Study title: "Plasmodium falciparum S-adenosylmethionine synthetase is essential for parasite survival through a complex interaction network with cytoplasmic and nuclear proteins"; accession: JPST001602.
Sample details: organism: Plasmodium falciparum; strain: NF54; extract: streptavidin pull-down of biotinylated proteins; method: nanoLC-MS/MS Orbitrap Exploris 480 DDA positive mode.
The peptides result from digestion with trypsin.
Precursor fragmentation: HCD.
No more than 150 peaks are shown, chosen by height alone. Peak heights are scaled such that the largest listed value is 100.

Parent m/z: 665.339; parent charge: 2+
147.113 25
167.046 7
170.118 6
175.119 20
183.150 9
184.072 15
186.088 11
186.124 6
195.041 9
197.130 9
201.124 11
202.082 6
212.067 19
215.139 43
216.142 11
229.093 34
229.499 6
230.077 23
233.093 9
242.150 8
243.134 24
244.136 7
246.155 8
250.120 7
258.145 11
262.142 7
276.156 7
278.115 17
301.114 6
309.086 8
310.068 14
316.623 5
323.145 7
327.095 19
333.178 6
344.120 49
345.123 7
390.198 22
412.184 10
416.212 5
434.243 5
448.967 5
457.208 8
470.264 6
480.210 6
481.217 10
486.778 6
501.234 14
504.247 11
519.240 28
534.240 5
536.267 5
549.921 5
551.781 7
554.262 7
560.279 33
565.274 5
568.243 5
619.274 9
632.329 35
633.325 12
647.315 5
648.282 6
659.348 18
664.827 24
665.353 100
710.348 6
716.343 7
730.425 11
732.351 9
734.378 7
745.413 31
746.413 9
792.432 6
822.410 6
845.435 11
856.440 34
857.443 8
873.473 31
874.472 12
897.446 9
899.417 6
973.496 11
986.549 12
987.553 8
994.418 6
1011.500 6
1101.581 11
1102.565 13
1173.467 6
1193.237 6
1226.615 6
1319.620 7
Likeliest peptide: NNDIQIIENEK - high
Chemical formula: C55H92N16O22
Calculated mass: 1328.6572 Da
Share of listed intensity explained: 37%
Ions assigned: {"147.11": "y_1", "212.07": "b_2-NH3", "229.09": "b_2", "258.15": "y_2-H2O", "276.16": "y_2", "327.10": "b_3-NH3", "344.12": "b_3", "345.12": "b_3 M+1", "390.20": "y_3", "457.21": "b_4", "470.26": "int. DIQI", "501.23": "y_4-H2O", "519.24": "y_4", "568.24": "b_5-NH3", "632.33": "y_5", "745.41": "y_6", "746.41": "y_6 M+1", "856.44": "y_7-NH3", "857.44": "y_7-NH3 M+1", "873.47": "y_7", "874.47": "y_7 M+1", "986.55": "y_8", "987.55": "y_8 M+1", "1101.58": "y_9"}